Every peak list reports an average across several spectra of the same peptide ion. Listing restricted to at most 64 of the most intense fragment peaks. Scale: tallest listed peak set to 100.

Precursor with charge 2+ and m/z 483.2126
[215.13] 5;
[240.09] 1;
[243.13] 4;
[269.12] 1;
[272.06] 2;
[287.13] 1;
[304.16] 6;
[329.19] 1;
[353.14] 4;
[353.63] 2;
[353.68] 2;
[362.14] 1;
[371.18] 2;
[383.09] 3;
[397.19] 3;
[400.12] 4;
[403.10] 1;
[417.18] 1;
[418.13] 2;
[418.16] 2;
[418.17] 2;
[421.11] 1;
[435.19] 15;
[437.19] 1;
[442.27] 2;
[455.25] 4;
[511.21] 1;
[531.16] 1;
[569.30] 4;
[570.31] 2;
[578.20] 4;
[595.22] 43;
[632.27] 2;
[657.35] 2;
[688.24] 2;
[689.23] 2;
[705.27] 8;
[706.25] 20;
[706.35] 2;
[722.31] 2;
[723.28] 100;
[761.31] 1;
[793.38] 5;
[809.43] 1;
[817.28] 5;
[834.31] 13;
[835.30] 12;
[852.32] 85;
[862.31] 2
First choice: IEQC[Carbamidomethyl]MER
Match confidence: secure, 99%
PTMs: carbamidomethylation on C4; Chemical formula: C37H64N12O14S2; Residues whose order the peaks leave open: E6-R7
Fragment assignments:
| m/z | ion |
|---|---|
| 215.13 | a2 |
| 243.13 | b2 |
| 287.13 | y2-17 |
| 304.16 | y2 |
| 353.14 | y5-18(2+) |
| 353.63 | y5-17(2+) |
| 362.14 | y5(2+) |
| 371.18 | b3 |
| 400.12 | int EQC[Carbamidomethyl]-18 |
| 403.10 | int C[Carbamidomethyl]ME-18 |
| 417.18 | y3-18 |
| 418.13 | int EQC[Carbamidomethyl] |
| 418.17 | y3-17 |
| 421.11 | int C[Carbamidomethyl]ME |
| 435.19 | y3 |
| 578.20 | y4-17 |
| 595.22 | y4 |
| 705.27 | y5-18 |
| 706.25 | y5-17 |
| 723.28 | y5 |
| 834.31 | y6-18 |
| 835.30 | y6-17 |
| 852.32 | y6 |

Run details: Source species: Zea mays. Peptide fragmentation: CID.